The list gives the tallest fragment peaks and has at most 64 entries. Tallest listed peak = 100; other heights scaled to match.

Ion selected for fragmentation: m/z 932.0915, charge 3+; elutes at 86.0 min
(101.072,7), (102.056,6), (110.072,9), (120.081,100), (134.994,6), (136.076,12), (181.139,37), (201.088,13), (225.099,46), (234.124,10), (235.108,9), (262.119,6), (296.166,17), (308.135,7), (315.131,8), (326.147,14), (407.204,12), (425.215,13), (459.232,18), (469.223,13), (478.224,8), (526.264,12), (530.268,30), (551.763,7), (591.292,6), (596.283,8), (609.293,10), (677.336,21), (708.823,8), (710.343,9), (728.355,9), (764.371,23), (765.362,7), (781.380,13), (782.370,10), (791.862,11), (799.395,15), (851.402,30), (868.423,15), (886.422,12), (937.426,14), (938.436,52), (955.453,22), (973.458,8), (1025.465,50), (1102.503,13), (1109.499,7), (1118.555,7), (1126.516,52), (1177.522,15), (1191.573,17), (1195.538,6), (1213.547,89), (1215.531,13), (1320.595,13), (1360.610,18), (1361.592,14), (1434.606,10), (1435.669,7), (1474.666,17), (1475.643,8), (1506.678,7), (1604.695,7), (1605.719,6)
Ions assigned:
102.056 → immonium E
110.072 → immonium H
120.081 → immonium F
136.076 → immonium Y
181.139 → y1
201.088 → internal-AE
225.099 → b2
234.124 → internal-NF-CO
235.108 → internal-SF
262.119 → internal-NF
296.166 → y2
308.135 → b3-H2O
315.131 → internal-AEN
326.147 → b3
407.204 → b4-H2O
425.215 → b4
459.232 → y3
478.224 → b10-H2O^2+
526.264 → b5
530.268 → y4
551.763 → b11-H2O^2+
596.283 → b12^2+
609.293 → b6-H2O
677.336 → y5
708.823 → b14-H2O^2+
710.343 → b7-H2O
728.355 → b7
764.371 → y6
781.380 → b8-H2O
799.395 → b8
851.402 → y7
868.423 → b9-H2O
886.422 → b9
938.436 → y8
955.453 → b10-H2O
973.458 → b10
1025.465 → y9
1109.499 → y10-NH3
1126.516 → y10
1191.573 → b12
1195.538 → y11-H2O
1213.547 → y11
1320.595 → b13
1360.610 → y12
1474.666 → y13
ID: SHTVTTTASSFAENFSTSSSSFAYDR[Label:13C(6)], 99%
Mods: a heavy SILAC label on R26; Monoisotopic mass: 2793.2461 Da; Precursor mass error: +2.3 ppm; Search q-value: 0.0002; Source protein: CKLF-like MARVEL transmembrane domain-containing protein 8 (CMTM8, Q8IZV2); Organism: Homo sapiens; Measured neutral mass: 2793.253 Da

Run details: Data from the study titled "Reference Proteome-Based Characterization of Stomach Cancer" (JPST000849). Organism(s): Homo sapiens. Sample conditions: strain: SNU-16; material: cells; health: stomach cancer; fraction: fraction 6. The proteins had been digested by trypsin. Tandem mass spectra were obtained on Q Exactive by means of HCD fragmentation.